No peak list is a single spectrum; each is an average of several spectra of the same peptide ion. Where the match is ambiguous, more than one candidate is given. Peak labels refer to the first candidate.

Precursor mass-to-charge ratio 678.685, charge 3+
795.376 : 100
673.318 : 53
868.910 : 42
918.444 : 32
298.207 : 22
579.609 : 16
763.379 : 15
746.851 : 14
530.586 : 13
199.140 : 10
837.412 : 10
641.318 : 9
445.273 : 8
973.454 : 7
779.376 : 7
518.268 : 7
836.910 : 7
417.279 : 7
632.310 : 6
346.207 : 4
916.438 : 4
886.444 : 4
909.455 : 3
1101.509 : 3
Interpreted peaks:
m/z 518.268: y4
m/z 632.310: y5
m/z 779.376: y6
m/z 916.438: y7
m/z 973.454: y8
m/z 1101.509: y9
m/z 673.318: y11^2+
m/z 746.851: y12^2+
m/z 795.376: y13^2+
m/z 868.910: y14^2+
m/z 579.609: y14^3+
m/z 918.444: y15^2+
m/z 199.140: b2
m/z 298.207: b3
m/z 445.273: b4
m/z 909.455: y8-64
m/z 641.318: y11-64^2+
m/z 763.379: y13-64^2+
m/z 836.910: y14-64^2+
m/z 886.444: y15-64^2+
m/z 417.279: a4
m/z 346.207: int(VVF)
m/z 837.412: y14-64^2+ isotope
What it could be:
1. VVVFPFPFQGHFNPVM(ox)R (prob. 0.99)
PTMs: oxidation on M16; Cleavages seen: 11 of 16; Order taken from the database: P7-F8, P14-R17

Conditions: Organism of origin: Zea mays. Fragmentation was done with CID.